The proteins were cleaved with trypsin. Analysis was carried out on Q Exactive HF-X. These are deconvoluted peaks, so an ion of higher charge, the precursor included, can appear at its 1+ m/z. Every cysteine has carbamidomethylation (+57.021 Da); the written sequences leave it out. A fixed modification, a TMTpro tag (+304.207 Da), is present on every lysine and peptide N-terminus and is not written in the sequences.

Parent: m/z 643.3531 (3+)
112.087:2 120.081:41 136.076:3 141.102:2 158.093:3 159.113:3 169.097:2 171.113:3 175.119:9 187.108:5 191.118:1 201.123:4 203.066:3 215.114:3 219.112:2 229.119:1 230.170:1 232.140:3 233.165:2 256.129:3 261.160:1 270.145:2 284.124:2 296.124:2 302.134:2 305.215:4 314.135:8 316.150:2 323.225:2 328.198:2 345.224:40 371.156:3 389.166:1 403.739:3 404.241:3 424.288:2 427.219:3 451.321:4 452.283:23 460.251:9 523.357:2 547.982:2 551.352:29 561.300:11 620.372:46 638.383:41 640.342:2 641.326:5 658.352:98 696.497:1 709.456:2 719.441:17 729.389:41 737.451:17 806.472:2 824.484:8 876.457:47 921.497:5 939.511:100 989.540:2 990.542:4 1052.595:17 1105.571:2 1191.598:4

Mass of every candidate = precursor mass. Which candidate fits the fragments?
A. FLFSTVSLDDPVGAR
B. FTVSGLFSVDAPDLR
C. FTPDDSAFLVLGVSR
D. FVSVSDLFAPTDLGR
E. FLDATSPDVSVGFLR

The peptide is FVSVSDLFAPTDLGR (D).

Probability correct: 99%
Ions assigned: 939.511 b6; 658.352 y6; 876.457 y8; 620.372 b3-H2O; 729.389 y7; 120.081 imm F; 638.383 b3; 345.224 y3; 551.352 b2; 452.283 b1; 719.441 b4-H2O; 737.451 b4; 1052.595 b7; 561.300 y5; 175.119 y1; 460.251 y4; 824.484 b5; 314.135 internal PTD; 641.326 y6-NH3; 921.497 b6-H2O; 187.108 internal VS; 1191.598 y11; 201.123 internal DL-CO; 305.215 whole tag; 203.066 internal SD; 215.114 y2-NH3; 159.113 internal VS-CO; 232.140 y2; 158.093 y1-NH3; 427.219 internal PTDL; 171.113 internal LG; 424.288 a1; 709.456 a4; 316.150 internal SDL; 233.165 internal LF-CO; 284.124 internal VSD-H2O; 806.472 b5-H2O; 169.097 internal AP; 141.102 internal AP-CO; 523.357 a2; 219.112 internal FA; 302.134 internal VSD; 640.342 y6-H2O; 112.087 imm R-NH3; 989.540 y9; 328.198 y3-NH3; 270.145 internal APT; 296.124 internal PTD-H2O; 389.166 internal SVSD; 261.160 internal LF; 229.119 internal DL; 191.118 internal FA-CO